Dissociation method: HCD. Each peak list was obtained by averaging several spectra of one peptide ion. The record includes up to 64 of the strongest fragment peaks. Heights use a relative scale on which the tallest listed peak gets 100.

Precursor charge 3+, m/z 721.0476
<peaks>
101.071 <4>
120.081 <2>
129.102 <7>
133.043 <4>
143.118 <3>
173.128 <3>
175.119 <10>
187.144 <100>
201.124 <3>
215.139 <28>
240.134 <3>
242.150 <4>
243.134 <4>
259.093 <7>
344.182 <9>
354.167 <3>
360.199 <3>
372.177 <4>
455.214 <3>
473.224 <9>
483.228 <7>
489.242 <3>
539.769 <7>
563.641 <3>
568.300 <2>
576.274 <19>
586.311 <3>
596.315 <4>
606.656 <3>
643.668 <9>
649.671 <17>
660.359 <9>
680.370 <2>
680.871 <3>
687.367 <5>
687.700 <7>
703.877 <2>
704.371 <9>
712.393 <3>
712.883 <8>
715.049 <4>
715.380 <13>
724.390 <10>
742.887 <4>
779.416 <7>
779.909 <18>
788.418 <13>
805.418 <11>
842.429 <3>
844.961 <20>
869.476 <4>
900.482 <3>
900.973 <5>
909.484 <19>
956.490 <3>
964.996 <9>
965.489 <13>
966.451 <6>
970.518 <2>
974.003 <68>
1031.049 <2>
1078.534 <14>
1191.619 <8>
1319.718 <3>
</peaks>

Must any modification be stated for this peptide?
Yes. To report: carbamidomethylation on C11.

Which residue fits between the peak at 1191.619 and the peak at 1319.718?
Gap of 128.099 observed, consistent with residue mass 128.095 for lysine (K).

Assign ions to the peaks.
y1 175.12, y3 360.20, y4 489.24, y5 576.27, y6 704.37, y7 805.42, y8^2 483.23, y9 1078.53, y9^2 539.77, y10 1191.62, y10^2 596.32, y11 1319.72, y11^2 660.36, y12^2 724.39, y13^2 788.42, y14^2 844.96, y15^2 909.48, y15^3 606.66, y16^2 974.00, y16^3 649.67, y17^3 687.37, b2 215.14, b3 344.18, b4 473.22, b5 586.31, b7 842.43, b8 970.52, y13-18^2 779.42, y13-17^2 779.91, y15-18^2 900.48, y15-17^2 900.97, y16-18^2 965.00, y16-17^2 965.49, b4-18 455.21, b5-18 568.30, a2 187.14, precursor-18^3 715.05, precursor-17^3 715.38, int. LQ 242.15, int. IE 243.13, int. EE 259.09, int. IEE-18 354.17, int. IEE 372.18, imm Q 101.07, imm C(cam) 133.04, y17^3 M+1 687.70

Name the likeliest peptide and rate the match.
TIEELQQKILC[Carbamidomethyl]TKSENAR - 99%